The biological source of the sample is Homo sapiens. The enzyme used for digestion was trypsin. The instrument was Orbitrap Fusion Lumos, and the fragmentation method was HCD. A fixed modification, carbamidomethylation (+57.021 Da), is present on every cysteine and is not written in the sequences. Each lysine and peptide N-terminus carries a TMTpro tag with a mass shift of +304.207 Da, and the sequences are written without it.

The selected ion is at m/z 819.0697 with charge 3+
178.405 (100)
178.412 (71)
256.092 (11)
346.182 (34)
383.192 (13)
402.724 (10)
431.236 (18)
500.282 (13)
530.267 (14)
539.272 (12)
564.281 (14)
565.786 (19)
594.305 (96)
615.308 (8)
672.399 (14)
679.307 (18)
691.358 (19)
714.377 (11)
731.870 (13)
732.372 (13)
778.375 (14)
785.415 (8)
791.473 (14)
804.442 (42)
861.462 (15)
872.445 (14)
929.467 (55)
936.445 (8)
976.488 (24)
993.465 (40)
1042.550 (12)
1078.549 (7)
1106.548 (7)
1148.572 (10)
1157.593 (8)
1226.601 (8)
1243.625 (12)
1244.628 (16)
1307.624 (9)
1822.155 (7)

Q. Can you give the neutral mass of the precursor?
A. Result 2454.187 Da; calc: (m/z − 1.00728) × 3.

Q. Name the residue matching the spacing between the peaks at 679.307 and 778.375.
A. The spacing of 99.068 matches valine (V), whose residue mass is 99.068.

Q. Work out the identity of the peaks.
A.
564.281 → y4
679.307 → y5 +D
778.375 → y6 +V
936.445 → y8 +SA
993.465 → y9 +G
1106.548 → y10 +L
1307.624 → y12 +SN
594.305 → b3 +SSD
691.358 → b4 +P
804.442 → b5 +L
861.462 → b6 +G
976.488 → b7 +D
1148.572 → b9 +TA
500.282 → y4-CH4SO
615.308 → y5-CH4SO
714.377 → y6-CH4SO
785.415 → y7-CH4SO
872.445 → y8-CH4SO
929.467 → y9-CH4SO
1042.550 → y10-CH4SO
1243.625 → y12-CH4SO
383.192 → int. DPLG
1244.628 → y12-CH4SO+i

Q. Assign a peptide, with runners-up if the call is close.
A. SSDPLGDTASNLGSAVDELM(+15.99)R
Match probability: 0.99
Alternatives: n/a

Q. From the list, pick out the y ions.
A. y4, y5, y6, y8, y9, y10 and y12.

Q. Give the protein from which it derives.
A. E3 ubiquitin-protein ligase HUWE1 (HUWE1, Q7Z6Z7), residues 648 to 668.

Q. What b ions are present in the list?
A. b3, b4, b5, b6, b7 and b9.

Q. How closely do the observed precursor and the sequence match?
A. Calculated m/z: 819.0696; error: +0.2 ppm.